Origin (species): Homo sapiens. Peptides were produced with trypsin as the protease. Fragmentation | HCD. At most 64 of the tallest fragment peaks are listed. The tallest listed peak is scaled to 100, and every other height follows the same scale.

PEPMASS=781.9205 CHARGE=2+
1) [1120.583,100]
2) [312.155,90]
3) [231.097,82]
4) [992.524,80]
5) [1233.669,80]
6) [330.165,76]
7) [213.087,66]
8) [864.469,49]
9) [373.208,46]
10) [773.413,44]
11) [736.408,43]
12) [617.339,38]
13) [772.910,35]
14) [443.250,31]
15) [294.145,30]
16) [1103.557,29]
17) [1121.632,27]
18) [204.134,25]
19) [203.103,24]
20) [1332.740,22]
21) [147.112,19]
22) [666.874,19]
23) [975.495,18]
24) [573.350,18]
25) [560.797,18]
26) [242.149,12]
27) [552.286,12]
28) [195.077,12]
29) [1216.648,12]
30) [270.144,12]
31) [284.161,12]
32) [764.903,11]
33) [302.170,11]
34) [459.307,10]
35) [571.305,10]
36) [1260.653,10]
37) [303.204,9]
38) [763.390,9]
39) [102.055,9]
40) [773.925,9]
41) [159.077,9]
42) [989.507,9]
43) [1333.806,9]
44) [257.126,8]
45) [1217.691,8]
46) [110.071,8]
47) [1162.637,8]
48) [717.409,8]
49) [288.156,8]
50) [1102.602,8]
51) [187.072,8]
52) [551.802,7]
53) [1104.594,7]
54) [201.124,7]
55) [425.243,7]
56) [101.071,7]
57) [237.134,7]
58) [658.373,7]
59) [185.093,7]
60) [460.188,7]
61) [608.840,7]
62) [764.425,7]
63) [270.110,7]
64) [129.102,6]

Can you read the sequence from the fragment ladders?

Converting the precursor at m/z 781.9205 (2+) to neutral mass gives 1561.826 Da.

y series, read from the C-terminus, starting from water plus a proton (19.018):
y1 147.112: +128.094 = K
y2 204.134: +57.022 = G
y3 303.204: +99.070 = V
y4 459.307: +156.103 = R
y5 573.350: +114.043 = N
y6 736.408: +163.058 = Y
y7 864.469: +128.061 = Q
y8 992.524: +128.055 = Q
y9 1120.583: +128.059 = Q
y10 1233.669: +113.086 = L/I
y11 1332.740: +99.071 = V
Step from the last y ion to MH+: 230.09 = a gap consistent with E + T, or M + V

Reading from the N-terminal end, the b series starts at a proton (1.007):
b2 231.097: +230.090 = a gap consistent with E + T, or M + V
b3 330.165: +99.068 = V
b4 443.250: +113.085 = L/I
b5 571.305: +128.055 = Q

From these steps alone: [gap 230.090]VLQQQYNRVGK. L stands for leucine or isoleucine, which have the same mass.

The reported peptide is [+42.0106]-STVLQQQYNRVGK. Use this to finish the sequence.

230.090 Da is [+42.0106]-ST, whose residues add up to 230.090.
Whole peptide: calculated 1561.821 Da, measured 1561.826.

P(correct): 0.99
Annotation:
m/z 101.071: immonium Q
m/z 102.055: a1
m/z 129.102: y1-H2O
m/z 147.112: y1
m/z 201.124: int TV
m/z 203.103: a2
m/z 204.134: y2
m/z 213.087: b2-H2O
m/z 231.097: b2
m/z 242.149: int LQ
m/z 257.126: int QQ
m/z 302.170: a3
m/z 303.204: y3
m/z 312.155: b3-H2O
m/z 330.165: b3
m/z 425.243: b4-H2O
m/z 443.250: b4
m/z 459.307: y4
m/z 552.286: y9-NH3++
m/z 560.797: y9++
m/z 571.305: b5
m/z 573.350: y5
m/z 617.339: y10++
m/z 666.874: y11++
m/z 736.408: y6
m/z 772.910: prec-H2O++
m/z 773.413: prec-NH3++
m/z 864.469: y7
m/z 975.495: y8-NH3
m/z 992.524: y8
m/z 1103.557: y9-NH3
m/z 1120.583: y9
m/z 1216.648: y10-NH3
m/z 1233.669: y10
m/z 1332.740: y11